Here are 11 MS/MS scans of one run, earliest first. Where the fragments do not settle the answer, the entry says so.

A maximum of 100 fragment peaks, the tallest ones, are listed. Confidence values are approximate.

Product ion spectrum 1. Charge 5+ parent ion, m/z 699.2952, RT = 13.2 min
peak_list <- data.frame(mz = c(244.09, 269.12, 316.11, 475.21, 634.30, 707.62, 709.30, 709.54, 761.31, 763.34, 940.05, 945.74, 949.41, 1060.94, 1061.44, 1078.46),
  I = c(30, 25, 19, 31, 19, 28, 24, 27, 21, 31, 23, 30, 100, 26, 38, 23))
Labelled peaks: 634.30 (y5), 763.34 (y6 +E), 949.41 (y8 +GE), 475.21 (y8^2), 1078.46 (y9 +E), 1060.94 (y18^2), 707.62 (y18^3), 244.09 (b2 +EN), 1061.44 (y9-NH3), 316.11 (internal GEE)
Plausible peptides:
1) ENATNETEEKPEPEKN[Deamidated]GEEEEEGEEDEKDK: toss-up

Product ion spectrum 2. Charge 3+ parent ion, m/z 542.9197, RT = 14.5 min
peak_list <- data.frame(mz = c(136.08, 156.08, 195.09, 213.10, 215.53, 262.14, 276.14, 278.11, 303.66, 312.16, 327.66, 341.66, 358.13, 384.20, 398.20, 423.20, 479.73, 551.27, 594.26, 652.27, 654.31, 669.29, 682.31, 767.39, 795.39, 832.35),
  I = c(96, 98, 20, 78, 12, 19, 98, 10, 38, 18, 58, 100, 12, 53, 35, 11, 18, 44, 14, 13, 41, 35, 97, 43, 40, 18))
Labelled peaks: 156.08 (y1 +H), 213.10 (y2 +G), 312.16 (y3 +V), 669.29 (y6 +NDQ), 832.35 (y7 +Y), 551.27 (b4), 276.14 (b4^2), 682.31 (b5 +M), 341.66 (b5^2), 795.39 (b6 +I), 398.20 (b6^2), 479.73 (b7^2 +Y), 594.26 (b9^2 +ND), 195.09 (y2-H2O), 423.20 (y4-NH3), 652.27 (y6-NH3), 654.31 (a5), 767.39 (a6), 278.11 (internal YN), 358.13 (internal NDQ), 136.08 (immonium Y)
Plausible peptides:
1) HREQMIYNDQVGH: near certain

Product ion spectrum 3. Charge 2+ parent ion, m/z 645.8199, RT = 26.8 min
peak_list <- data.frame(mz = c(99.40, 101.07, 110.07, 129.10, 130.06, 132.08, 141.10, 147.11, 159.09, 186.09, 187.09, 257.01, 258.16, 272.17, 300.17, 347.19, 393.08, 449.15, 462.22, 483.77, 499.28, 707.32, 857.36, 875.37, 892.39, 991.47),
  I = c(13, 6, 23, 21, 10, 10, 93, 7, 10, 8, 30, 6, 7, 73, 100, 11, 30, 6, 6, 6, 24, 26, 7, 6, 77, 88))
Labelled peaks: 147.11 (y1 +K), 347.19 (y3 +AE), 462.22 (y4 +D), 707.32 (y7 +GST), 892.39 (y9 +GQ), 991.47 (y10 +V), 300.17 (b2 +LW), 129.10 (y1-H2O), 875.37 (y9-NH3), 272.17 (a2), 186.09 (internal GQ), 101.07 (immonium Q), 159.09 (immonium W)
Plausible peptides:
1) LWVGQGSTDAEK: near certain

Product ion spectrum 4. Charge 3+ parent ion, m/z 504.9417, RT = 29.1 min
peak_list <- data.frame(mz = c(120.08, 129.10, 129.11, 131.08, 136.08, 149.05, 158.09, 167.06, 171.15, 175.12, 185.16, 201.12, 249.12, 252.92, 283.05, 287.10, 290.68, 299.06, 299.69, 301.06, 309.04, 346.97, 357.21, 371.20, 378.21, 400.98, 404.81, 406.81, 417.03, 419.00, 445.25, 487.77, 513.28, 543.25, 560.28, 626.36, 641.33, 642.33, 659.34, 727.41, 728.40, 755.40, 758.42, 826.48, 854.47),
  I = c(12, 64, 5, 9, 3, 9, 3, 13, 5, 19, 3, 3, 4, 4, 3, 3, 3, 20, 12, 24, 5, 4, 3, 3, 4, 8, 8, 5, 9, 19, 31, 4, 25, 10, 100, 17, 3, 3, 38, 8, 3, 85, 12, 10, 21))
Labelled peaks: 175.12 (y1 +R), 445.25 (y4 +GNV), 560.28 (y5 +N[Deamidated]), 659.34 (y6 +V), 758.42 (y7 +V), 513.28 (b4), 626.36 (b5 +L), 755.40 (b6 +E), 378.21 (b6^2), 854.47 (b7 +V), 158.09 (y1-NH3), 371.20 (y3-NH3), 543.25 (y5-NH3), 727.41 (a6), 826.48 (a7), 287.10 (internal N[Deamidated]GN), 129.11 (immonium R)
Plausible peptides:
1) LRNELEVVN[Deamidated]GNVR: near certain

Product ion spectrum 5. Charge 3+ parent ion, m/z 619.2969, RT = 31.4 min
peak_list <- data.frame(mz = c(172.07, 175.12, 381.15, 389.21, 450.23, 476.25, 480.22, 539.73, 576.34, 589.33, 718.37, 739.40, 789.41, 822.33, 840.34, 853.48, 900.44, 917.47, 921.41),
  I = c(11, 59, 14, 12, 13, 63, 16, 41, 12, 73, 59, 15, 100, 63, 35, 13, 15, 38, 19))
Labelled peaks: 175.12 (y1 +R), 389.21 (y3 +VD), 476.25 (y4 +S), 589.33 (y5 +L), 718.37 (y6 +E), 789.41 (y7 +A), 917.47 (y8 +Q), 381.15 (b3 +ENH), 480.22 (b4 +V), 840.34 (b8), 900.44 (y8-NH3), 450.23 (y8-H2O^2), 822.33 (b8-H2O), 921.41 (b9-H2O)
Plausible peptides:
1) ENHVTN[Deamidated]GSVQAELSVDR: very likely

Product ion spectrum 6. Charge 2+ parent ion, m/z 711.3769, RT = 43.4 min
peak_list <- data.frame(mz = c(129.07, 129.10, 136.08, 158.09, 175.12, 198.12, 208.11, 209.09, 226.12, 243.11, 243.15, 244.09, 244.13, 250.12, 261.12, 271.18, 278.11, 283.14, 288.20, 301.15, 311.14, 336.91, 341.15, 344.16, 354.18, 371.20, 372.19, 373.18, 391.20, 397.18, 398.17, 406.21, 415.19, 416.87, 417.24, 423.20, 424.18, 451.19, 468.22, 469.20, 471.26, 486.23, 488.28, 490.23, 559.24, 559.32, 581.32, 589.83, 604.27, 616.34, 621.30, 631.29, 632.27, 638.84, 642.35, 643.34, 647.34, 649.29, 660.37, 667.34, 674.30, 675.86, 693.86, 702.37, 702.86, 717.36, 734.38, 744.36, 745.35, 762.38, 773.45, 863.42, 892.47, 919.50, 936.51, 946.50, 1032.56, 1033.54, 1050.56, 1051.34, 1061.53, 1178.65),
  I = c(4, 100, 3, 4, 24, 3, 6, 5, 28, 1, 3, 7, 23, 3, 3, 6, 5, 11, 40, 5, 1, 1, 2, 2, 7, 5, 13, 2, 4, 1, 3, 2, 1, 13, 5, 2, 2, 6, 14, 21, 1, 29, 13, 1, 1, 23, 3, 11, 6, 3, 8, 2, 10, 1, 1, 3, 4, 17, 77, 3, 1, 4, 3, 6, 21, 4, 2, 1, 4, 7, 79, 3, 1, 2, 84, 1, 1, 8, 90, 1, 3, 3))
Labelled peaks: 175.12 (y1 +R), 288.20 (y2 +L), 417.24 (y3 +E), 488.28 (y4 +A), 559.32 (y5 +A), 660.37 (y6 +T), 773.45 (y7 +I), 936.51 (y8 +Y), 1050.56 (y9 +N), 1178.65 (y10 +K), 589.83 (y10^2), 647.34 (y11^2 +D), 675.86 (y12^2 +G), 129.07 (b2 +AG), 244.09 (b3 +D), 372.19 (b4 +K), 486.23 (b5 +N), 649.29 (b6 +Y), 762.38 (b7 +I), 863.42 (b8 +T), 158.09 (y1-NH3), 271.18 (y2-NH3), 471.26 (y4-NH3), 642.35 (y6-H2O), 643.34 (y6-NH3), 1032.56 (y9-H2O), 1033.54 (y9-NH3), 581.32 (y10-NH3^2), 667.34 (y12-NH3^2), 354.18 (b4-H2O), 468.22 (b5-H2O), 469.20 (b5-NH3), 632.27 (b6-NH3), 744.36 (b7-H2O), 745.35 (b7-NH3), 373.18 (b7-NH3^2), 621.30 (a6), 734.38 (a7), 702.37 (prec-H2O^2), 702.86 (prec-NH3^2), 243.15 (internal KN), 244.13 (internal DK), 250.12 (internal NY-CO), 278.11 (internal NY), 301.15 (internal GDK), 391.20 (internal NYI), 406.21 (internal KNY), 415.19 (internal GDKN), 136.08 (immonium Y)
Plausible peptides:
1) AGDKNYITAAELR: very likely

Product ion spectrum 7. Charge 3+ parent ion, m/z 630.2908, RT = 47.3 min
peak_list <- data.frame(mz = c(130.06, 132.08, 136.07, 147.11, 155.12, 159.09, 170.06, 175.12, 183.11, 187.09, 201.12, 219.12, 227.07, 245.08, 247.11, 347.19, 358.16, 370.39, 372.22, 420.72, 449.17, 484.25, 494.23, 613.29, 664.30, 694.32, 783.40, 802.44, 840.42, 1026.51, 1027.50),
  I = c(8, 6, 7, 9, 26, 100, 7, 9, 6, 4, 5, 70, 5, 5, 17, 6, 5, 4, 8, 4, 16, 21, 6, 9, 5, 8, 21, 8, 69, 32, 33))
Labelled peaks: 147.11 (y1 +K), 347.19 (y3 +AE), 484.25 (y4 +H), 613.29 (y5 +E), 783.40 (y7 +GL), 840.42 (y8 +G), 420.72 (y8^2), 1026.51 (y9 +W), 247.11 (b2 +M[Oxidation]V), 449.17 (b4 +SD), 183.11 (b2-CH4SO), 219.12 (a2), 159.09 (immonium W)
Plausible peptides:
1) M[Oxidation]VSDIN[Deamidated]NAWGGLEHAEK selected as M+1: toss-up
2) M[Oxidation]VSDINN[Deamidated]AWGGLEHAEK selected as M+1: toss-up

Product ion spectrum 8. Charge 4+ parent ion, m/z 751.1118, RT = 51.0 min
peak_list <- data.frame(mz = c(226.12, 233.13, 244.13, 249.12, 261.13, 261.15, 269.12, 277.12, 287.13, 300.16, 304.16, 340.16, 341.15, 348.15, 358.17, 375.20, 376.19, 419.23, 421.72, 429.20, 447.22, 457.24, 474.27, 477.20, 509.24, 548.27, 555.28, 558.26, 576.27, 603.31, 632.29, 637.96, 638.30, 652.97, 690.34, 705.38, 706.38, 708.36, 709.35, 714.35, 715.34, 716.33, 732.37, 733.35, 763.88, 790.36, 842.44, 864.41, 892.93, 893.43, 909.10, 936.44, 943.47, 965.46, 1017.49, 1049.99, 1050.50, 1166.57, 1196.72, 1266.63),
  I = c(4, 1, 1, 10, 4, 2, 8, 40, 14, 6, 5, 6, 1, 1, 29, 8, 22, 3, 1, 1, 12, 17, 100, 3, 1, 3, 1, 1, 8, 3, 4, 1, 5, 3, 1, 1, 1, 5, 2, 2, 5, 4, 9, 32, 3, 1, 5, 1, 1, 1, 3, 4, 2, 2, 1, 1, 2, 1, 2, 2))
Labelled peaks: no ion series assigned
Plausible peptides: unassigned

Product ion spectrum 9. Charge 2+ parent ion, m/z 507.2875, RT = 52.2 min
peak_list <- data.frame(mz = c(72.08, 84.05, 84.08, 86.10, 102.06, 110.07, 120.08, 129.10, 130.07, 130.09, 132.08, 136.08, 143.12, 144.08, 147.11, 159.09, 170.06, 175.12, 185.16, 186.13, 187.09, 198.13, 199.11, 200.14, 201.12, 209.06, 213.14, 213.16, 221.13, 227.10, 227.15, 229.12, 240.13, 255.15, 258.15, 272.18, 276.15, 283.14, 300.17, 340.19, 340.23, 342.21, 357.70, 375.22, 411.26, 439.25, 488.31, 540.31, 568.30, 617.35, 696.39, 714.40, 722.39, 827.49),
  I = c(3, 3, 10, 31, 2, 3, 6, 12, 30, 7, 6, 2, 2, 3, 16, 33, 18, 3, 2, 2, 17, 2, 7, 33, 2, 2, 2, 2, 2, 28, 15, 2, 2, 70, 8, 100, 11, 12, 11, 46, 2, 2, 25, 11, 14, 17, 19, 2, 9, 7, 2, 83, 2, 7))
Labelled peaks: 147.11 (y1 +K), 276.15 (y2 +E), 375.22 (y3 +V), 488.31 (y4 +L), 617.35 (y5 +E), 714.40 (y6 +P), 357.70 (y6^2), 827.49 (y7 +L), 300.17 (b2 +WL), 129.10 (y1-H2O), 130.09 (y1-NH3), 258.15 (y2-H2O), 696.39 (y6-H2O), 272.18 (a2), 185.16 (internal LV-CO), 199.11 (internal PE-CO), 201.12 (internal VE-CO), 213.16 (internal LV), 227.10 (internal PE), 229.12 (internal VE), 340.19 (internal LPE), 439.25 (internal PELV), 568.30 (internal PELVE), 72.08 (immonium V), 84.05 (immonium E-H2O), 84.08 (immonium K-NH3), 86.10 (immonium L/I), 102.06 (immonium E), 159.09 (immonium W)
Plausible peptides:
1) WLPELVEK: near certain

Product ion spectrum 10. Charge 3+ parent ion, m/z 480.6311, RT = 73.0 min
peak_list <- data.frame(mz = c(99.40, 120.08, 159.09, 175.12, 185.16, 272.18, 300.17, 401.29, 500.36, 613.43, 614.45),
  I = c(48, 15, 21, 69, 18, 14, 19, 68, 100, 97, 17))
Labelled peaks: 175.12 (y1 +R), 401.29 (y3 +IL), 500.36 (y4 +V), 613.43 (y5 +L), 300.17 (b2 +IW), 272.18 (a2), 159.09 (immonium W)
Plausible peptides:
1) IWLEQGVLVILR selected as M+1: very likely

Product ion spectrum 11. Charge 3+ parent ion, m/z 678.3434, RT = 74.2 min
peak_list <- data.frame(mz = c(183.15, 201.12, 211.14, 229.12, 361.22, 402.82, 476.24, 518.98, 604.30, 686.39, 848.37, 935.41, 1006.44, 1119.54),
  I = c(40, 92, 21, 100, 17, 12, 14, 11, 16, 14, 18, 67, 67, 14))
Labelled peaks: 361.22 (y3 +SVR), 476.24 (y4 +D), 604.30 (y5 +Q), 848.37 (y7 +DE), 935.41 (y8 +S), 1006.44 (y9 +A), 229.12 (b2 +DL), 201.12 (a2), 183.15 (internal IP-CO), 211.14 (internal IP), 686.39 (internal PLFTNL)
Plausible peptides:
1) DLIPLFTNLASDEQDSVR: very likely

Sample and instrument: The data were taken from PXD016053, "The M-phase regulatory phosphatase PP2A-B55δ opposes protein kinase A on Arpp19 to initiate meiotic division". Sample origin: Xenopus laevis. The study asks which phosphatase dephosphorylates Arpp19 at serine 109 to release Xenopus oocytes from prophase arrest in response to progesterone, and identifies PP2A-B55δ. Proteomic analysis by LC-MS/MS was used in support of this work. Proteins trypsin-digested overnight, desalted on ZipTip C18; nanoLC (50 cm PepMap C18, 98 min gradient) on Q Exactive Plus, full scan 70,000 resolution, HCD Top20 data-dependent MS/MS. Protease: trypsin. MS instrument: Q Exactive Plus.